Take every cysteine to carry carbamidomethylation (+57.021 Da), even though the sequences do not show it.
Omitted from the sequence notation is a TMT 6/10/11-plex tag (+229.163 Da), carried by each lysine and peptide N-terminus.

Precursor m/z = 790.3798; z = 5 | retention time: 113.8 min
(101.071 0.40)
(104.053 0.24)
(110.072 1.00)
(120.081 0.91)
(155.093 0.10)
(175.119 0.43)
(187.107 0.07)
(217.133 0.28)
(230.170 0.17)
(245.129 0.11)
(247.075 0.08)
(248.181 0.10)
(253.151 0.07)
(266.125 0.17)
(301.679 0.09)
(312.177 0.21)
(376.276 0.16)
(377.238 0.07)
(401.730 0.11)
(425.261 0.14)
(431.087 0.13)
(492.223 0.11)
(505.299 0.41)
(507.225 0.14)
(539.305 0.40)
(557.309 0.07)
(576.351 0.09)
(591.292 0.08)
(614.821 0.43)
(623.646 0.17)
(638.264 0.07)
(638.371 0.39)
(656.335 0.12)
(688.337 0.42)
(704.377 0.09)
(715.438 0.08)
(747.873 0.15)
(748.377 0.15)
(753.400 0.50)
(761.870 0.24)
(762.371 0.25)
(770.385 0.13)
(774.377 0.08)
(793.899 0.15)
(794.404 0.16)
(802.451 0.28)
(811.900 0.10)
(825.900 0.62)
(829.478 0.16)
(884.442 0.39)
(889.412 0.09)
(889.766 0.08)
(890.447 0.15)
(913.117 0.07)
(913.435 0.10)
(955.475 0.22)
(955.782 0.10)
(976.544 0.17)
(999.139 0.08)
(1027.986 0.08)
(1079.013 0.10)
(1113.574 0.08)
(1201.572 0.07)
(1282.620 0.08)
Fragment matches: 101.071 imm. Q, 104.053 imm. M, 110.072 imm. H, 120.081 imm. F, 175.119 y1, 217.133 int. PF-CO, 230.170 intact tag, 245.129 int. PF, 247.075 int. DM, 266.125 int. HQ, 312.177 y2, 377.238 b1, 425.261 y3, 505.299 b2, 507.225 int. PFFD, 539.305 y4, 557.309 b7²⁺, 614.821 b8²⁺, 638.264 int. PFFDM, 638.371 y5, 688.337 b9²⁺, 715.438 b4, 753.400 y6, 761.870 b10²⁺, 762.371 b10²⁺+i, 774.377 y13²⁺, 825.900 b11²⁺, 829.478 b5, 884.442 y7, 889.412 b19³⁺, 955.475 y8, 955.782 b21³⁺, 976.544 b6, 1079.013 b15²⁺, 1282.620 y11
Interpretation: FQPLNFHDM[+15.9949]FQPFFDMIHQAQQAMDVNLHR
Confidence in the match: near certain, 99%
Mods: oxidation on M9 | Molecular formula: C176[13C]4H260N47[15N]O47S3 | Mass error: -1.8 ppm | Intensity explained: 74% | Bonds covered: 22 of 29 | Protein match: Clusterin (CLU, P25473) | Protein positions: 234-263 | Taxon: Canis lupus

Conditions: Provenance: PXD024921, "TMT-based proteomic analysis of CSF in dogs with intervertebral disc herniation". Sample source (organism): Canis lupus familiaris. Sample conditions: material: cerebrospinal fluid; multiplexed groups: intervertebral disc herniation and healthy control, with pooled internal standard. Protein digestion was performed with trypsin. Recorded on Q Exactive Plus.